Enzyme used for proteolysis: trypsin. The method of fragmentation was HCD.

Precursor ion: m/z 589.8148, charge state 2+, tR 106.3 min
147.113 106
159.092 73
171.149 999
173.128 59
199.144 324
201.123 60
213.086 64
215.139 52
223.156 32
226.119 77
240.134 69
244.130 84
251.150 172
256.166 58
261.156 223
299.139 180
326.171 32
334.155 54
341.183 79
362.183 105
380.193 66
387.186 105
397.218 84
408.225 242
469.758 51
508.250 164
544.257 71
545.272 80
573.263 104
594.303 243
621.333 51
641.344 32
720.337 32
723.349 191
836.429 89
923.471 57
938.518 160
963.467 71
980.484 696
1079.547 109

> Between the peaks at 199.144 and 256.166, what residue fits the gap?
Gap 57.022: glycine (G), residue mass 57.021.

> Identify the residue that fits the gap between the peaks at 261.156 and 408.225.
The gap equals 147.069 and corresponds to phenylalanine (F), which has a residue mass of 147.068.

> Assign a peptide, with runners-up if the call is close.
VVGSIEWFNK (high)

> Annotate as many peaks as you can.
171.15  a2+
980.48  y8+
199.14  b2+
594.30  y4+
408.23  y3+
261.16  y2+
723.35  y5+
1079.55  y9+
147.11  y1+
387.19  internal GSIE
836.43  y6+
244.13  y2-NH3+
159.09  imm W
963.47  y8-NH3+
201.12  internal SI
173.13  internal SI-CO
256.17  b3+
923.47  y7+
334.16  internal WF

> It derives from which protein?
Thiol:disulfide interchange protein (B9G79_04535, A0A1Z3N608, Bdellovibrio bacteriovorus), residues 165 to 174.

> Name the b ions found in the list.
b2 and b3.

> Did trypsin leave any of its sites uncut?
No missed sites.

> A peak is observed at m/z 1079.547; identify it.
The annotation at m/z 1079.547 is y9+, which stands for the last 9 residues (VGSIEWFNK), charge 1+.